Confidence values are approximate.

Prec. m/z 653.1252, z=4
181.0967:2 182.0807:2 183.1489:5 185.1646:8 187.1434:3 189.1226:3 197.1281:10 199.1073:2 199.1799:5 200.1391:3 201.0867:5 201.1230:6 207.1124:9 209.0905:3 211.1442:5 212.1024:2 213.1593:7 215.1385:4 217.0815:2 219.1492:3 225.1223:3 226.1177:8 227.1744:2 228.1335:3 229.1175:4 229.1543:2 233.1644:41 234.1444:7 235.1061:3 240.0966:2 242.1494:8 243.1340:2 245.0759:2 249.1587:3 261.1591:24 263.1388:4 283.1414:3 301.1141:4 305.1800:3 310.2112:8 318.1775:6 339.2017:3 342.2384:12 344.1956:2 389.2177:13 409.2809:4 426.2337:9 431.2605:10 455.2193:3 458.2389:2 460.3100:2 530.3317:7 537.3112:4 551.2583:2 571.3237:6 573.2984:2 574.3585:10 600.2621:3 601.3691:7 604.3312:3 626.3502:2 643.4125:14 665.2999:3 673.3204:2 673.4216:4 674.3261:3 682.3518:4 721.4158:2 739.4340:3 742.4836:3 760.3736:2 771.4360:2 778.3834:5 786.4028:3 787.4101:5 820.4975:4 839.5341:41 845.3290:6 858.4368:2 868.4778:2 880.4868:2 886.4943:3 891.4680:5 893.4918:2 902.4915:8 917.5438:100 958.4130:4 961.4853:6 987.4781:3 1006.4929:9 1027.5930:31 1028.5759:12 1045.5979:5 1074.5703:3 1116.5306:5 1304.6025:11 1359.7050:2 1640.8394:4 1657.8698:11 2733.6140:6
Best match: [+57.0215]-NELHNLLDKPQLQGIPVLVLGNK, likely
Precursor neutral mass: 2608.472 Da
Peak labels: y2 (261.1591), y3 (318.1775), y4 (431.2605), y5 (530.3317), y6 (643.4125), y7 (742.4836), y8 (839.5341), b2 (301.1141), b4 (551.2583), b5 (665.2999), b6 (778.3834), b7 (891.4680), b8 (1006.4929), b11 (1359.7050), b14 (1657.8698), b6-H2O (760.3736), b14-NH3 (1640.8394), IPV internal (310.2112), PQL internal (339.2017), PVLV internal (409.2809)

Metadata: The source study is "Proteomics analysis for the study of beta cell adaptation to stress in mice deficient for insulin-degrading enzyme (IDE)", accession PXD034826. The biological source of the sample is Mus musculus. Conditions of this sample: strain: NOD; material: pancreatic islets. Proteolysis: trypsin. Recorded on timsTOF. These are deconvoluted peaks, so an ion of higher charge, the precursor included, can appear at its 1+ m/z.